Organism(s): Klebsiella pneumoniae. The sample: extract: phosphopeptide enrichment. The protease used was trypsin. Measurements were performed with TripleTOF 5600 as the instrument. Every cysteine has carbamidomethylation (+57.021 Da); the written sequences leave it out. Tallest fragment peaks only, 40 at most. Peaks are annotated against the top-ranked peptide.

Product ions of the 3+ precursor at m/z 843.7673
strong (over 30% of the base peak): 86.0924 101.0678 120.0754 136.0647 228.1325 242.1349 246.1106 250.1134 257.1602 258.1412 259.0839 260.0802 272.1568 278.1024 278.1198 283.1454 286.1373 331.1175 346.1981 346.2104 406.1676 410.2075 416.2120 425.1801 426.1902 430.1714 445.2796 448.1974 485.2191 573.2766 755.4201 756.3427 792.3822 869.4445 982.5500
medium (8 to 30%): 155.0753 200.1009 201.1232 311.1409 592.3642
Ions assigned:
m/z 346.21: y3 +AQK
m/z 445.28: y4 +V
m/z 755.42: y6 +YF
m/z 869.44: y7 +N
m/z 982.55: y8 +I
m/z 448.20: b4
m/z 257.16: y2-H2O
m/z 258.14: y2-NH3
m/z 283.15: b3-H2O
m/z 430.17: b4-H2O
m/z 246.11: int SSA
m/z 410.21: int YFV
Peptide matches:
- ATQM[Oxidation]VSSAIASGDIQAINYFVAQK, probability 60%
- anything else, probability 40%
Observed mass: 2528.280 Da